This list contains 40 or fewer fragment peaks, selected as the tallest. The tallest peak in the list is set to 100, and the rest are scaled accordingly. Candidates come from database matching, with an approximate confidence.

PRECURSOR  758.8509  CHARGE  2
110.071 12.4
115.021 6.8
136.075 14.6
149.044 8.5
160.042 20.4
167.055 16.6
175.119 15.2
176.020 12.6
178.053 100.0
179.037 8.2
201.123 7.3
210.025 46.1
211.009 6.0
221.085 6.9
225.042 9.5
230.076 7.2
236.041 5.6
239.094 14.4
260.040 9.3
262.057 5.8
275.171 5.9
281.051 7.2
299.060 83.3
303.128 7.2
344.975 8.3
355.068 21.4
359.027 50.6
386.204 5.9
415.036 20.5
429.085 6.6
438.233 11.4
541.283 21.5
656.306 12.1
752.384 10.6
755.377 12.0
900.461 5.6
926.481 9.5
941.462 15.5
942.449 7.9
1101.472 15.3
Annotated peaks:
| m/z | ion |
|---|---|
| 175.119 | y1+ +R |
| 541.283 | y5+ |
| 656.306 | y6+ +D |
| 755.377 | y7+ +V |
| 941.462 | y8+ +W |
| 1101.472 | y9+ +C(cam) |
| 303.128 | b3+ +SSQ |
| 110.071 | immonium H |
Top hit: SSQLC(cam)WVDAGTHR [99%]
Modifications: carbamidomethylation on C5
Formula: C63H97N21O21S
Monoisotopic mass: 1515.6889 Da
Mass error: -1.1 ppm
Intensity explained: 17%
Cleavages seen: 7 of 12
Protein: Nidogen-1 (Nid1, P10493)
Location: 1118-1130
Organism: Mus musculus
Observed mass: 1515.687 Da
Peptide ends: one end was not made by the enzyme
Stretches of unproven order: S1-Q3, A9-H12

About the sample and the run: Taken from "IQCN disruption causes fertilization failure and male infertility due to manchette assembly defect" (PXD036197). Taxonomy: Mus musculus. Sample details: strain: C57BL/6J; material: testis; time: 8 weeks of age; extract: calmodulin immunoprecipitation eluate. enzyme=trypsin. The peptides were measured on Q Exactive HF. Charge deconvolution was applied to those fragments whose charge was readable.